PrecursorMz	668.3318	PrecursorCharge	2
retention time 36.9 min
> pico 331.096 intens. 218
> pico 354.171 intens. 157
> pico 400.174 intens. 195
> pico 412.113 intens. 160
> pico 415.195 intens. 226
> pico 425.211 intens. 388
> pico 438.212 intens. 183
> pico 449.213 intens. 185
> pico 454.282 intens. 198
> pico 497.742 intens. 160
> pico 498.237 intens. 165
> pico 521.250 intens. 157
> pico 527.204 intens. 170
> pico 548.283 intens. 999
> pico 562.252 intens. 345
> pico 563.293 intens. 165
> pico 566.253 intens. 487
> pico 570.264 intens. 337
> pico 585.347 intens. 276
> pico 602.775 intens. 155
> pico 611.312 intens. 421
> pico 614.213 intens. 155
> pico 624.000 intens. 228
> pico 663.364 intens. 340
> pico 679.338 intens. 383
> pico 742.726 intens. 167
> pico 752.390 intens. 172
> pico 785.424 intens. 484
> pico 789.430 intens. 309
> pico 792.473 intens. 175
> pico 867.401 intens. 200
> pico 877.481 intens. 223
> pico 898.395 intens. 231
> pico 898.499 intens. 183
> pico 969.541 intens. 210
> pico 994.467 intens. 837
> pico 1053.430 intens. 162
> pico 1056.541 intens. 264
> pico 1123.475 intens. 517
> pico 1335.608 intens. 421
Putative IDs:
  LVEPAYDPFER	very likely, 90%
Theoretical neutral mass: 1334.6507 Da; Error: -1.2 ppm; Bonds covered: 4 of 10; Observed mass: 1334.649 Da; Residues whose order the peaks leave open: L1-V2, A5-D7, P8-R11
Interpreted peaks: 449.21 (y7++) | 497.74 (y8++) | 548.28 (y4) | 562.25 (y9++) | 602.78 (y10-H2O++) | 994.47 (y8)

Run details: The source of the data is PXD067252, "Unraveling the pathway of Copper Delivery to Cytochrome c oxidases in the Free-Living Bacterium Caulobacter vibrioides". Sample organism: Caulobacter vibrioides NA1000. Cleaved with trypsin. The experiment used timsTOF Pro as its mass spectrometer.